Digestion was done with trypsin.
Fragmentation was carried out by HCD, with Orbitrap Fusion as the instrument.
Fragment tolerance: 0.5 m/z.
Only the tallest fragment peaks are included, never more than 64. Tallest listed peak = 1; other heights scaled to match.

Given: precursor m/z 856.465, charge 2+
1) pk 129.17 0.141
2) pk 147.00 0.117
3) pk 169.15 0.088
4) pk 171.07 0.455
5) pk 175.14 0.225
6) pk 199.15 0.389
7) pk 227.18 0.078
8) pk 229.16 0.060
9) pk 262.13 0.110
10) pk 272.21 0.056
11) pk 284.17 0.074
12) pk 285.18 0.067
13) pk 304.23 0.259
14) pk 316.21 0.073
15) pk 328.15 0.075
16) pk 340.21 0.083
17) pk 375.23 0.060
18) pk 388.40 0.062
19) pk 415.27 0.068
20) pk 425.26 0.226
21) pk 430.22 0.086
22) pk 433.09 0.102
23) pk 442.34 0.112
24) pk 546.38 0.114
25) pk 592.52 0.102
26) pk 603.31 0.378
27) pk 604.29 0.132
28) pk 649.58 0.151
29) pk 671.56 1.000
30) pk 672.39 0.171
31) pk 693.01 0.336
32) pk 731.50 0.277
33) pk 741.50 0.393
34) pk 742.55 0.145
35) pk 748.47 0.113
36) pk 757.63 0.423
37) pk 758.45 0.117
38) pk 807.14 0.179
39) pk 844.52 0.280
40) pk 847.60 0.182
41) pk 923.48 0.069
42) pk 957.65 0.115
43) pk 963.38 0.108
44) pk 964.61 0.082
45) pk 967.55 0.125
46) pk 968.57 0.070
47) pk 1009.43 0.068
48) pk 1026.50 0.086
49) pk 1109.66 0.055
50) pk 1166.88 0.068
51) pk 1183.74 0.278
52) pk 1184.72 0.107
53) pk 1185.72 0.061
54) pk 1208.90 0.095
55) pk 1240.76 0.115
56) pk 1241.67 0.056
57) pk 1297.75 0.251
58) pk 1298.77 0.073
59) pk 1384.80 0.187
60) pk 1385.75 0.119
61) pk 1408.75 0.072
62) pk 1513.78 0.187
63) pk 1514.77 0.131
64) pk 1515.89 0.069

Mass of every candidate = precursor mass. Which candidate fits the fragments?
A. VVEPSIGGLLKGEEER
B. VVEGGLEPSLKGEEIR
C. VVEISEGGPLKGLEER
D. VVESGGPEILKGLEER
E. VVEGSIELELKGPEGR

The answer is D, VVESGGPEILKGLEER. Match counts for b and y ions: 12 for A, 15 for B, 19 for C, 24 for D and 9 for E.

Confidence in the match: 0.99
What each peak is: y1 (175.14); y2 (304.23); y3 (433.09); y4 (546.38); y5 (603.31); y6 (731.50); y7 (844.52); y8 (957.65); y10 (1183.74); y10^2 (592.52); y11 (1240.76); y12 (1297.75); y12^2 (649.58); y13 (1384.80); y13^2 (693.01); y14 (1513.78); y14^2 (757.63); y15^2 (807.14); b2 (199.15); b3 (328.15); b11 (1109.66); b14 (1408.75); y14-18^2 (748.47); a2 (171.07); prec-18^2 (847.60); y5+i (604.29); y10+i (1184.72); y11+i (1241.67); y12+i (1298.77); y13+i (1385.75); y14+i (1514.77)